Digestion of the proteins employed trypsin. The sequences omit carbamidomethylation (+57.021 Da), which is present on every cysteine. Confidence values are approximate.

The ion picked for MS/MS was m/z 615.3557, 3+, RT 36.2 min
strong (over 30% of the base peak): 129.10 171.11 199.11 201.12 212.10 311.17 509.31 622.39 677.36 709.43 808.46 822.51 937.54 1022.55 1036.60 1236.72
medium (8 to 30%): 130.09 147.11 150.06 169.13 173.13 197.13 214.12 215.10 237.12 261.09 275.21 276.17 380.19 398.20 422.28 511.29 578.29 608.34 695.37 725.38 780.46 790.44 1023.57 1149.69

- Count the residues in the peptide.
  A total of 17 residues.

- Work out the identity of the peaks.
  y1-H2O: 129.10
y1-NH3: 130.09
y1: 147.11
a2: 169.13
int PT-CO: 171.11
int SL-CO: 173.13
b2: 197.13
int PT: 199.11
int SL: 201.12
int PN: 212.10
int NV: 214.12
int VD: 215.10
y2: 275.21
int FK: 276.17
int PNV: 311.17
int PNVS: 398.20
y3: 422.28
y4: 509.31
int PNVSL: 511.29
b6: 608.34
y5: 622.39
b7-H2O: 677.36
b7: 695.37
y6: 709.43
a8: 780.46
b8-H2O: 790.44
b8: 808.46
y7: 822.51
y8: 937.54
b10: 1022.55
y9: 1036.60
y10: 1149.69
y11: 1236.72

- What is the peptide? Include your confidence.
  {"VPTPNVSLVDLSLSFKK": "almost certain, 99%"}